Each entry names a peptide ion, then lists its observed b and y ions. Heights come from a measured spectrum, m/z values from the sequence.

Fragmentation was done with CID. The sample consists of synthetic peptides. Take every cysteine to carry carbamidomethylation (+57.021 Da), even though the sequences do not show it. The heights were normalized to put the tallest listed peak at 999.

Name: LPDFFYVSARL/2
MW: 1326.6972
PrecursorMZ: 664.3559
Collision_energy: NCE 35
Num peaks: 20
211.144 10 b2
288.203 20 y2
326.171 70 b3
359.240 60 y3
428.240 10 y7 2+
446.272 340 y4
473.239 80 b4
545.341 340 y5
598.809 270 b10 2+
607.814 999 y10 2+
620.308 150 b5
708.404 529 y6
783.371 70 b6
855.472 480 y7
882.440 90 b7
969.472 10 b8
1002.541 190 y8
1040.509 10 b9
1117.568 240 y9
1214.620 50 y10

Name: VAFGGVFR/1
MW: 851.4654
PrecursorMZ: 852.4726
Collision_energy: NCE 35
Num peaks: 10
322.187 170 y2
375.203 50 b4
421.256 50 y3
432.224 999 b5
478.277 140 y4
531.293 759 b6
535.299 340 y5
678.361 190 b7
682.367 330 y6
753.404 160 y7

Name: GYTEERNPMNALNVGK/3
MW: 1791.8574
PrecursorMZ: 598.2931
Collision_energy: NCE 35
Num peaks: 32
204.134 40 y2
221.092 60 b2
301.187 10 y6 2+
303.203 30 y3
322.140 50 b3
358.208 50 y7 2+
368.667 10 b6 2+
417.246 110 y4
423.729 20 y8 2+
425.688 20 b7 2+
451.182 30 b4
472.255 230 y9 2+
474.215 90 b8 2+
529.277 50 y10 2+
530.330 430 y5
539.735 589 b9 2+
580.225 250 b5
601.367 60 y6
607.327 100 y11 2+
632.275 130 b11 2+
671.848 230 y12 2+
688.817 30 b12 2+
715.410 999 y7
736.326 370 b6
745.838 50 b13 2+
786.894 919 y14 2+
795.372 80 b14 2+
823.883 30 b15 2+
846.450 90 y8
850.369 120 b7
943.503 40 y9
1078.462 20 b9

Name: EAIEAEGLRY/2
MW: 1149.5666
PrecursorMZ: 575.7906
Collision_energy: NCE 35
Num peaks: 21
182.081 110 y1
201.087 30 b2
314.171 90 b3
338.182 480 y2
419.209 40 y7 2+
443.214 60 b4
451.266 100 y3
475.751 310 y8 2+
485.254 999 b9 2+
508.288 559 y4
511.269 70 y9 2+
514.251 60 b5
637.330 370 y5
643.293 110 b6
700.315 30 b7
708.367 490 y6
813.399 160 b8
837.410 529 y7
950.494 100 y8
969.500 310 b9
1021.531 20 y9

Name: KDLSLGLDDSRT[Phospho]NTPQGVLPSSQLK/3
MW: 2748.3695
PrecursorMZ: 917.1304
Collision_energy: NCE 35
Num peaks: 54
330.190 28 y6 2+
357.213 42 b3
386.732 42 y7 2+
436.266 42 y8 2+
444.245 42 b4
464.777 28 y9 2+
475.287 55 y4
522.764 55 b10 2+
557.329 97 b5
562.320 55 y5
577.332 180 y11 2+
600.815 42 b11 2+
614.351 55 b6
627.856 69 y12 2+
659.372 361 y6
684.878 55 y13 2+
691.322 55 b12 2+
727.435 153 b7
748.343 42 b13 2+
772.456 236 y7
775.385 69 y14 2+
798.867 125 b14 2+
842.462 194 b8
847.393 166 b15 2+
853.435 250 y15 2+
871.525 153 y8
896.951 402 y16 2+
928.546 194 y9
939.933 55 b17 2+
954.465 180 y17 2+
957.489 250 b9
989.468 125 b18 2+
1011.978 111 y18 2+
1044.521 83 b10
1046.010 208 b19 2+
1056.605 83 y10
1068.520 180 y19 2+
1094.536 55 b20 2+
1097.031 153 y20 2+
1138.052 42 b21 2+
1153.658 999 y11
1181.568 139 b22 2+
1197.089 153 y22 2+
1200.622 55 b11
1245.597 111 b23 2+
1253.631 194 y23 2+
1254.705 42 y12
1302.139 111 b24 2+
1311.145 125 y24 2+
1368.748 69 y13
1381.636 28 b12
1495.679 28 b13
1596.727 28 b14
1705.863 14 y15

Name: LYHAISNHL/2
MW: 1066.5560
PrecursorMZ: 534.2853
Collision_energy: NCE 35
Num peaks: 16
269.161 40 y2
277.155 20 b2
383.204 20 y3
396.212 999 y7 2+
400.208 20 b7 2+
414.214 240 b3
468.738 320 b8 2+
470.236 150 y4
477.743 270 y8 2+
485.251 130 b4
583.320 180 y5
598.335 90 b5
654.357 320 y6
685.367 20 b6
791.416 130 y7
799.410 30 b7

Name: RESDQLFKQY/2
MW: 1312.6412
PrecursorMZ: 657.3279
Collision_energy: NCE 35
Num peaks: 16
286.151 20 b2
310.140 130 y2
438.235 140 y3
438.714 30 b7 2+
471.240 20 y7 2+
488.210 440 b4
502.762 20 b8 2+
566.791 939 b9 2+
585.303 100 y4
616.269 80 b5
698.387 20 y5
729.353 300 b6
826.446 120 y6
876.421 599 b7
1004.516 999 b8
1028.505 20 y8

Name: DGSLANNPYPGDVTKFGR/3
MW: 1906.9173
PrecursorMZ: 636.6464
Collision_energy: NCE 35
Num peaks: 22
232.140 20 y2
260.088 60 b3
373.172 30 b4
379.209 40 y3
411.727 50 y7 2+
444.209 110 b5
488.764 20 y9 2+
507.304 20 y4
558.252 90 b6
570.296 40 y10 2+
608.352 60 y5
618.822 130 y11 2+
672.295 20 b7
675.844 999 y12 2+
732.865 859 y13 2+
765.365 20 b15 2+
768.384 420 y14 2+
769.348 360 b8
824.926 250 y15 2+
838.899 20 b16 2+
867.410 30 b17 2+
868.442 100 y16 2+

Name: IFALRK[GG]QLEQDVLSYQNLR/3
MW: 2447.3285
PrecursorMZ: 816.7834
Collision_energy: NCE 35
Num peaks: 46
261.160 50 b2
288.203 20 y2
332.197 50 b3
347.188 30 y5 2+
390.704 20 y6 2+
402.246 80 y3
445.281 30 b4
447.246 30 y7 2+
486.293 60 b7 2+
496.780 10 y8 2+
530.305 190 y4
542.835 110 b8 2+
554.293 30 y9 2+
601.382 120 b5
607.356 160 b9 2+
618.323 40 y10 2+
671.385 240 b10 2+
682.844 50 y11 2+
693.368 400 y5
728.899 350 b11 2+
739.386 70 y12 2+
778.433 789 b12 2+
780.400 999 y6
803.415 30 y13 2+
834.975 509 b13 2+
843.520 40 b6
878.491 350 b14 2+
893.484 929 y7
924.484 20 y14 2+
960.023 150 b15 2+
971.578 110 b7
992.552 190 y8
1002.535 70 y15 2+
1024.052 180 b16 2+
1059.077 50 y16 2+
1081.074 10 b17 2+
1084.663 130 b8
1094.595 190 y17 2+
1107.579 160 y9
1137.616 150 b18 2+
1168.130 30 y18 2+
1213.705 90 b9
1235.638 100 y10
1341.764 20 b10
1364.680 50 y11
1477.765 20 y12

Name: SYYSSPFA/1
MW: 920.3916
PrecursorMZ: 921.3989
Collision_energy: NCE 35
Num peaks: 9
334.176 999 y3
414.166 130 b3
421.208 180 y4
508.240 180 y5
588.230 320 b5
671.304 290 y6
685.283 60 b6
832.351 230 b7
834.367 20 y7

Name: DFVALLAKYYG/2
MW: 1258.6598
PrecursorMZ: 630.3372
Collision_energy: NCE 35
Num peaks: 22
239.103 80 y2
263.103 20 b2
362.171 30 b3
402.166 50 y3
429.758 10 b8 2+
433.208 50 b4
449.755 20 y8 2+
499.289 50 y9 2+
511.289 100 b9 2+
530.261 140 y4
546.292 80 b5
572.824 60 y10 2+
592.821 999 b10 2+
601.298 310 y5
659.376 160 b6
714.382 80 y6
730.413 120 b7
827.466 30 y7
858.508 90 b8
898.503 50 y8
997.572 10 y9
1021.572 569 b9

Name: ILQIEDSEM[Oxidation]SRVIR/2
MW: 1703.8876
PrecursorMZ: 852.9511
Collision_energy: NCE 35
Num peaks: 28
288.203 93 y2
355.234 256 b3
387.271 93 y3
453.745 70 y7 2+
468.318 232 b4
497.261 953 y8 2+
543.373 70 y4
554.774 232 y9 2+
597.361 116 b5
619.296 70 y10 2+
630.405 209 y5
659.819 116 b11 2+
675.838 93 y11 2+
709.353 46 b12 2+
712.388 651 b6
739.867 116 y12 2+
765.895 46 b13 2+
777.440 395 y6
796.409 70 y13 2+
799.420 883 b7
928.462 70 b8
993.515 999 y8
1075.498 325 b9
1108.542 93 y9
1237.584 46 y10
1318.631 209 b11
1417.699 93 b12
1530.783 372 b13

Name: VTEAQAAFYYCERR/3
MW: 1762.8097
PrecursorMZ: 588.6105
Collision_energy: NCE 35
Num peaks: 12
201.123 50 b2
401.203 10 b4
473.714 20 y6 2+
529.262 10 b5
547.248 30 y7 2+
582.766 190 y8 2+
618.285 90 y9 2+
682.314 110 y10 2+
717.833 240 y11 2+
782.354 999 y12 2+
783.357 320 y5
832.878 260 y13 2+